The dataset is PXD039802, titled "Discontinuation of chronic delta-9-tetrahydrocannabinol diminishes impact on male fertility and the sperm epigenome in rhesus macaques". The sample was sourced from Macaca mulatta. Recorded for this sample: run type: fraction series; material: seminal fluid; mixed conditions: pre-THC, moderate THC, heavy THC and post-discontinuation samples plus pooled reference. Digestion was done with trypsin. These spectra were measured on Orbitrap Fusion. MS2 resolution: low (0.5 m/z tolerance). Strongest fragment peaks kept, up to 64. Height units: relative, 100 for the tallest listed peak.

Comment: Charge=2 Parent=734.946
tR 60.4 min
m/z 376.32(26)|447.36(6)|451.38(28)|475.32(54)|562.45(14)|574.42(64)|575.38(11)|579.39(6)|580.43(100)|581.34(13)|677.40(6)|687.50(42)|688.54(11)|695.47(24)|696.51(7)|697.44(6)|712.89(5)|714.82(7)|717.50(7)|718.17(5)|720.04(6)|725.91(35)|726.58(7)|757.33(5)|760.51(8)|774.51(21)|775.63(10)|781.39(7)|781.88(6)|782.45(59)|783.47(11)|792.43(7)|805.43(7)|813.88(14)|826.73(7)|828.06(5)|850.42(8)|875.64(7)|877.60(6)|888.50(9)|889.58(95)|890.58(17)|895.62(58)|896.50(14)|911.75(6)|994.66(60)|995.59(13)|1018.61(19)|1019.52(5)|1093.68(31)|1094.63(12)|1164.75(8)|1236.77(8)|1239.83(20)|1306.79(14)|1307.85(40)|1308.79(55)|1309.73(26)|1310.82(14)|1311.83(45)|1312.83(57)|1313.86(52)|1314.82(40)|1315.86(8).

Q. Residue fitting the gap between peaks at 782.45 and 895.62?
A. Gap 113.17: leucine or isoleucine (L/I), residue mass 113.08.

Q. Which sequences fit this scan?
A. (+304.21)-AVVLSDEK(+304.21) (confident, 99%)

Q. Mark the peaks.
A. 376.32 -> b1, 447.36 -> a2, 451.38 -> y1, 475.32 -> b2, 562.45 -> y2-H2O, 574.42 -> b3, 575.38 -> b3 isotope, 580.43 -> y2, 581.34 -> y2 isotope, 677.40 -> y3-H2O, 687.50 -> b4, 688.54 -> b4 isotope, 695.47 -> y3, 696.51 -> y3 isotope, 725.91 -> parent-H2O 2+, 774.51 -> b5, 775.63 -> b5 isotope, 782.45 -> y4, 783.47 -> y4 isotope, 877.60 -> y5-H2O, 889.58 -> b6, 890.58 -> b6 isotope, 895.62 -> y5, 896.50 -> y5 isotope, 994.66 -> y6, 995.59 -> y6 isotope, 1018.61 -> b7, 1019.52 -> b7 isotope, 1093.68 -> y7, 1094.63 -> y7 isotope

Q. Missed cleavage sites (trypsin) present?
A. No missed cleavages.

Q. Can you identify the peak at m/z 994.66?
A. mz=994.66; ion=y6; description=the last 6 residues (VLSDEK), charge 1+

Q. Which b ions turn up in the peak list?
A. b1, b2, b3, b4, b5, b6 and b7.